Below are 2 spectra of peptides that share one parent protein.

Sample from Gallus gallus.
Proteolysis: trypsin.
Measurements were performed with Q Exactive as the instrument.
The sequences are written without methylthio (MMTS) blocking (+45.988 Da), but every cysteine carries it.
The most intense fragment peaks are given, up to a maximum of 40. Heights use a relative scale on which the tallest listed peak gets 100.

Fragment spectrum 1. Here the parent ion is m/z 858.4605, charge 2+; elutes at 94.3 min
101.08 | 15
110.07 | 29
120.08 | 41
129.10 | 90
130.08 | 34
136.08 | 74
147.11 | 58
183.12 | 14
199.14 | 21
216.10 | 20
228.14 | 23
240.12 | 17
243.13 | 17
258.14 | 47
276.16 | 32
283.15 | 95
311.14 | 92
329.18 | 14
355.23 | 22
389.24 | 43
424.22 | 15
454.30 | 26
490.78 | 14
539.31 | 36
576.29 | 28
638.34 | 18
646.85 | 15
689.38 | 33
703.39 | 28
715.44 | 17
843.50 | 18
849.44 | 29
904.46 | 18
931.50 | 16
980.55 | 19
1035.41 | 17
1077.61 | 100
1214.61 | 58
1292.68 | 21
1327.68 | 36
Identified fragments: 110.07 is H immonium; 120.08 is F immonium; 129.10 is y1-18; 130.08 is y1-17; 136.08 is Y immonium; 147.11 is y1; 216.10 is internal NT; 243.13 is internal LE; 258.14 is y2-18; 276.16 is y2; 283.15 is a2; 311.14 is b2; 329.18 is internal LNT; 389.24 is y3; 424.22 is b3; 490.78 is y9^2; 539.31 is y10^2; 576.29 is internal PHQAAA; 638.34 is y12-17^2; 646.85 is y12^2; 703.39 is y13^2; 715.44 is y7; 843.50 is y8; 980.55 is y9; 1077.61 is y10; 1214.61 is b11; 1327.68 is b12
Best candidate: YFLNTPHQAAAILEK
P(correct): 0.99

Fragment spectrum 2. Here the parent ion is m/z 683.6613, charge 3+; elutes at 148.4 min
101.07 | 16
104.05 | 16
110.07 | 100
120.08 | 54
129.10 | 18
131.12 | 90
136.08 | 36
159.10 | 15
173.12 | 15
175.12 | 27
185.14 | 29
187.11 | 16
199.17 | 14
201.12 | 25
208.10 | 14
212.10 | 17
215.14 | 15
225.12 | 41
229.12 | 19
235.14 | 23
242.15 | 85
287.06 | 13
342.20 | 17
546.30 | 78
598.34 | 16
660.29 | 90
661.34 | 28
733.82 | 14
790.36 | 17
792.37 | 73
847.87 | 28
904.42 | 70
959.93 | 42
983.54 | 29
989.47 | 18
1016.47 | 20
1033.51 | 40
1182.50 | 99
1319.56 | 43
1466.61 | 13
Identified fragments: 101.07 is Q immonium; 104.05 is M immonium; 110.07 is H immonium; 120.08 is F immonium; 175.12 is y1; 201.12 is internal LS; 225.12 is b2-17; 229.12 is internal LD; 242.15 is b2; 287.06 is internal HC; 342.20 is internal LDL; 546.30 is y5; 660.29 is y11^2; 733.82 is y12^2; 790.36 is y13^2; 792.37 is y7; 847.87 is y14^2; 904.42 is y15^2; 959.93 is y16-17^2; 1016.47 is b8; 1033.51 is y9; 1182.50 is y10; 1319.56 is y11; 1466.61 is y12
Best candidate: LQLDLFHCQIMDGNLSR
P(correct): 0.99

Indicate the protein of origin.
Putative hydroxypyruvate isomerase (HYI, A0A8V0ZK35).

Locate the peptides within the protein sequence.
YFLNTPHQAAAILEK (160-174), LQLDLFHCQIMDGNLSR (182-198).

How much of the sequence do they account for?
Covered residues: 32/281 (11%).